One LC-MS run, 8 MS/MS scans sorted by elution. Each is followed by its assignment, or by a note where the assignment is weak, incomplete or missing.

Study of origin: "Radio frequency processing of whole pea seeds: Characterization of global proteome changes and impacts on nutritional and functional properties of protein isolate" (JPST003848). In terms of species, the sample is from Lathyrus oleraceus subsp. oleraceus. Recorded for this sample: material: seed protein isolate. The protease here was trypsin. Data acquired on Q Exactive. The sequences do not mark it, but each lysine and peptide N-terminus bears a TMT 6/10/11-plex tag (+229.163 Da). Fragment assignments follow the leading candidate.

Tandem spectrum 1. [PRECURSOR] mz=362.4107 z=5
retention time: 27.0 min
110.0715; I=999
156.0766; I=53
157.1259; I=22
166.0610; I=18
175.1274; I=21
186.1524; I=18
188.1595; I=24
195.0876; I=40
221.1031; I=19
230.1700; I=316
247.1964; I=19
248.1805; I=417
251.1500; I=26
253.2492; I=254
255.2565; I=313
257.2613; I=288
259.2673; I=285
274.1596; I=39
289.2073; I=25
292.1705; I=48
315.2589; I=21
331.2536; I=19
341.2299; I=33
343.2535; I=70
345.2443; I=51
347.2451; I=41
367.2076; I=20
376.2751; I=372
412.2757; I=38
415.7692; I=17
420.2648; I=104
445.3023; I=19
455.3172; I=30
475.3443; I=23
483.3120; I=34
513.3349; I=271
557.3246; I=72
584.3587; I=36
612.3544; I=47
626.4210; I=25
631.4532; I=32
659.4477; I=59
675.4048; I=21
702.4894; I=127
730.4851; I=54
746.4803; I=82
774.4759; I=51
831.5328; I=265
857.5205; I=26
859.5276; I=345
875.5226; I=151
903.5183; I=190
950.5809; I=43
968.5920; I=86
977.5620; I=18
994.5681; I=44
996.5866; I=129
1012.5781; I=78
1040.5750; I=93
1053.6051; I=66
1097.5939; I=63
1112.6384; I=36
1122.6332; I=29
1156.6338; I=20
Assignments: nothing assigned
Proposed sequence: no reliable match

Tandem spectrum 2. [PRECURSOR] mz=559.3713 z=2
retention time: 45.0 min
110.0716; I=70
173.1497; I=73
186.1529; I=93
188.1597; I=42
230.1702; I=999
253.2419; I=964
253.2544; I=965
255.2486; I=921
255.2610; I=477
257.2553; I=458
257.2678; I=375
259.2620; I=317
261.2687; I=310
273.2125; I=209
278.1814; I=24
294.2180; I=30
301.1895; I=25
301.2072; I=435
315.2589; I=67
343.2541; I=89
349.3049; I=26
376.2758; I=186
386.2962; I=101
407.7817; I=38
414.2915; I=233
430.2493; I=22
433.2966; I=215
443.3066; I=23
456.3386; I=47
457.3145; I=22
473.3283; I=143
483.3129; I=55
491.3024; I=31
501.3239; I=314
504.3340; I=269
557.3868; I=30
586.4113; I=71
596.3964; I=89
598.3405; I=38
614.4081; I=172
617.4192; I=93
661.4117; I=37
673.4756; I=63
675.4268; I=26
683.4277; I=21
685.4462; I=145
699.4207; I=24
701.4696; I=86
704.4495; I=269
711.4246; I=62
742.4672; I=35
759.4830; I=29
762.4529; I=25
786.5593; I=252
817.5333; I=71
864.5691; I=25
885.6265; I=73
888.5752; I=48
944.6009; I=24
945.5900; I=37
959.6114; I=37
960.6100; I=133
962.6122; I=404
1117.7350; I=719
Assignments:
mz,ion
230.1702,tag ion
273.2125,a1
301.2072,b1
376.2758,y1
386.2962,a2
414.2915,b2
433.2966,y2
473.3283,a3
483.3129,b3-18
501.3239,b3
504.3340,y3
586.4113,a4
596.3964,b4-18
614.4081,b4
617.4192,y4
685.4462,b5
704.4495,y5
742.4672,b6
817.5333,y6
1117.7350,precursor
Proposed sequence: AISLAGK (0.95)

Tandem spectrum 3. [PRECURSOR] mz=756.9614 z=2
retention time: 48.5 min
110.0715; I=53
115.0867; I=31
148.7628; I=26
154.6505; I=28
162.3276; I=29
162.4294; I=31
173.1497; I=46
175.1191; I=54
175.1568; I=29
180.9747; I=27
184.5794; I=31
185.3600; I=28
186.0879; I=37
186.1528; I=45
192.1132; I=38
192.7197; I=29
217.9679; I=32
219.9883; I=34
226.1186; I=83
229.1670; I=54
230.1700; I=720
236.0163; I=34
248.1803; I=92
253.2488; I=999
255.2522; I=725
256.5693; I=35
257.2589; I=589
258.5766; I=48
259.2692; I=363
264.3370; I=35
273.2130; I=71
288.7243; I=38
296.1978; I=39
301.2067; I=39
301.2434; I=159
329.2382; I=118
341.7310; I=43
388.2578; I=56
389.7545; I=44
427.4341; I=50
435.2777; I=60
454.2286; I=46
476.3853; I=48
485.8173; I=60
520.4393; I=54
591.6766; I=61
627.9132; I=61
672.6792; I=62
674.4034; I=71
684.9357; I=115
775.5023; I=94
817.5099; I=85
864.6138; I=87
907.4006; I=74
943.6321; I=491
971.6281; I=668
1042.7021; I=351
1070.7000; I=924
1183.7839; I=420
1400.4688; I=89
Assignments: nothing assigned
Proposed sequence: no reliable match

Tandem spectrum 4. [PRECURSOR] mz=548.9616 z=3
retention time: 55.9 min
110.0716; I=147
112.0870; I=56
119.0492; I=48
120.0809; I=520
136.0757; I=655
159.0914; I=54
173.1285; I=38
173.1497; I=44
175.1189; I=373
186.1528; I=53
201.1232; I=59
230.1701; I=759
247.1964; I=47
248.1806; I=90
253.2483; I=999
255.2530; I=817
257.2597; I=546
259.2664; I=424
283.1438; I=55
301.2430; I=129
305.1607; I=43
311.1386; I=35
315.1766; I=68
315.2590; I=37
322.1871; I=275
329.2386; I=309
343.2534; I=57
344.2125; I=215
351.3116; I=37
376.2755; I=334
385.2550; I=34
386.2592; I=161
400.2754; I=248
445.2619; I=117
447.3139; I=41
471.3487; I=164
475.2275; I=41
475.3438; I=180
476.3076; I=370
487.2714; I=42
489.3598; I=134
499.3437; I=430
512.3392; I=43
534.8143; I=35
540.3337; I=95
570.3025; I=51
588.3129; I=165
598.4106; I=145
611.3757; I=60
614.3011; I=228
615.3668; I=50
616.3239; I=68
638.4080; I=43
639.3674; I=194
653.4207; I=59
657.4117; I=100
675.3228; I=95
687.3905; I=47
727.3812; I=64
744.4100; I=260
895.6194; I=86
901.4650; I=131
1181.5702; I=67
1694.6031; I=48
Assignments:
mz,ion
112.0870,imm. R-17
120.0809,imm. F
136.0757,imm. Y
175.1189,y1
230.1701,tag ion
301.2430,a1
329.2386,b1
445.2619,y3
476.3076,b2
611.3757,a3
614.3011,y5-17
639.3674,b3
727.3812,y6-17
744.4100,y6
901.4650,b5
Proposed sequence: VFYFDIGENRR (0.80); or other (0.20)

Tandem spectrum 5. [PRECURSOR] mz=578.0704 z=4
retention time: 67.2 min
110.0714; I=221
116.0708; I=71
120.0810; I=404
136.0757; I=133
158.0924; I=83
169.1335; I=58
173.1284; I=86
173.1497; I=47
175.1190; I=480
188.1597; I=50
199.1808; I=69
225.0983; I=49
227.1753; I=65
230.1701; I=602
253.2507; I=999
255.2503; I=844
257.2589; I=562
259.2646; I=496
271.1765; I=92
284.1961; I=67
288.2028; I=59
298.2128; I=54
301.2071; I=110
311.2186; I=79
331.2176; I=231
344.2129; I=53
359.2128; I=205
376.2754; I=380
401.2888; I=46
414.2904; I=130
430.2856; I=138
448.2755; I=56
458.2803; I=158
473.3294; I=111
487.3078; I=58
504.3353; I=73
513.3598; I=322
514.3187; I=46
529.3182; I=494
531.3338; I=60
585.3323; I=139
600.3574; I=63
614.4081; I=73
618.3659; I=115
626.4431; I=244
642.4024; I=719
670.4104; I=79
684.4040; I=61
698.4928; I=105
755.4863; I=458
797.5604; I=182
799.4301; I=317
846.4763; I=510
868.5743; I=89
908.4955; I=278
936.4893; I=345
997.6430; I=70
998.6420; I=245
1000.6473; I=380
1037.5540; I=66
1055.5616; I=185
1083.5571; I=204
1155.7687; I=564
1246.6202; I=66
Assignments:
mz,ion
110.0714,imm. H
120.0810,imm. F
136.0757,imm. Y
230.1701,tag ion
301.2071,b1
376.2754,y1
448.2755,b2
487.3078,y2-17
504.3353,y2
585.3323,b3
684.4040,b4
799.4301,b5
908.4955,a6
936.4893,b6
1055.5616,a7
1083.5571,b7
1246.6202,b8
Proposed sequence: AFHVDHFYAVLEFQK (0.98)

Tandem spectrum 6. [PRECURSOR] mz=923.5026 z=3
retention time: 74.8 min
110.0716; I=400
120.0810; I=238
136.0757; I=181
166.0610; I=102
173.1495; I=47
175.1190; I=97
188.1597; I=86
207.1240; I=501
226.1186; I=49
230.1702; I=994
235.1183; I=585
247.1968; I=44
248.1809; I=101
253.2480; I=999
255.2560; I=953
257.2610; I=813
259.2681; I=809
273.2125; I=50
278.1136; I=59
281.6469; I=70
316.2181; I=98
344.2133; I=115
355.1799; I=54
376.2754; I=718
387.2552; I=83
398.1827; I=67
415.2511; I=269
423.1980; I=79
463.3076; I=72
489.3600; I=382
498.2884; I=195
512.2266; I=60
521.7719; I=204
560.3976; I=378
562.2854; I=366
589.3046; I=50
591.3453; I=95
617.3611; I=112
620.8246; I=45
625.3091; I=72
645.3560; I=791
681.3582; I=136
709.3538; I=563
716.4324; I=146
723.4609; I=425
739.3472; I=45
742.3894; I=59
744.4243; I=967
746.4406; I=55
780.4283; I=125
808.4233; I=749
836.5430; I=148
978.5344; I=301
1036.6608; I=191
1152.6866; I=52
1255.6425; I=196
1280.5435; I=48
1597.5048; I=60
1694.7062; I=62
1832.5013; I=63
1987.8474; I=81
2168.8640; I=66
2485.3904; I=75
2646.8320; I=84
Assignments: nothing assigned
Proposed sequence: none found

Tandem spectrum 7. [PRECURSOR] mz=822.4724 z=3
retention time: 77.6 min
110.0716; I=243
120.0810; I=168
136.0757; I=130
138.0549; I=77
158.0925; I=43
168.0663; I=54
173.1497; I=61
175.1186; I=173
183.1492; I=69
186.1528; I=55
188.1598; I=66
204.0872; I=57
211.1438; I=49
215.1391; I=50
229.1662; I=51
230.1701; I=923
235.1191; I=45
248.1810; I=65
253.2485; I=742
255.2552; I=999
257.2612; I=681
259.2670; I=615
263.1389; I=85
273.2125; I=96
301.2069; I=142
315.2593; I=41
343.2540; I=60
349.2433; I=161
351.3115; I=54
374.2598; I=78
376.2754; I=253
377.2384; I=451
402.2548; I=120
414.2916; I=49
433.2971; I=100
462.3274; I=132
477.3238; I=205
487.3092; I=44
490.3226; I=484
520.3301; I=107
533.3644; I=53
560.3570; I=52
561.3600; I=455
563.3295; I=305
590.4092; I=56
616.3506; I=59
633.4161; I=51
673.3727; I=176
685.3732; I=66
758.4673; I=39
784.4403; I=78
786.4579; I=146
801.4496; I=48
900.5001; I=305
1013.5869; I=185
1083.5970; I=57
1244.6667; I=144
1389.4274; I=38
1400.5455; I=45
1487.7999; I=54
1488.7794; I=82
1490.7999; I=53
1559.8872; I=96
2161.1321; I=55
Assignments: nothing assigned
Proposed sequence: unknown

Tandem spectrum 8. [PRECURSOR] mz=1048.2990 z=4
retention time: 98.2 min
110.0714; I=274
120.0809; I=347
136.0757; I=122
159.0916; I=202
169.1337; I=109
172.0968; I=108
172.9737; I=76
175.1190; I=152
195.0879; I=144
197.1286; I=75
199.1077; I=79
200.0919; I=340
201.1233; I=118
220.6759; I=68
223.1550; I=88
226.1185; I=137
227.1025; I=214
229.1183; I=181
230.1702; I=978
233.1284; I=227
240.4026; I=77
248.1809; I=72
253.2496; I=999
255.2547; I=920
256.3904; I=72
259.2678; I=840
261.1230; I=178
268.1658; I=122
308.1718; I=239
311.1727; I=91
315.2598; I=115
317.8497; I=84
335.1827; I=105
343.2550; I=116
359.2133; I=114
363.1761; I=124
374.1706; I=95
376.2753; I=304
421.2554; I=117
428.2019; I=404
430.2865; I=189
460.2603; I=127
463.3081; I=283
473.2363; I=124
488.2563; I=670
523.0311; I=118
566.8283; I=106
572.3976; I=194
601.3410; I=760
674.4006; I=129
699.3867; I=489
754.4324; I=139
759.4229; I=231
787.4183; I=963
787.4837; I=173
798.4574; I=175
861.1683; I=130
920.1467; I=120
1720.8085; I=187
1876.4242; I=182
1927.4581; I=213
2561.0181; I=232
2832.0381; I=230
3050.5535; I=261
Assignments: nothing assigned
Proposed sequence: none found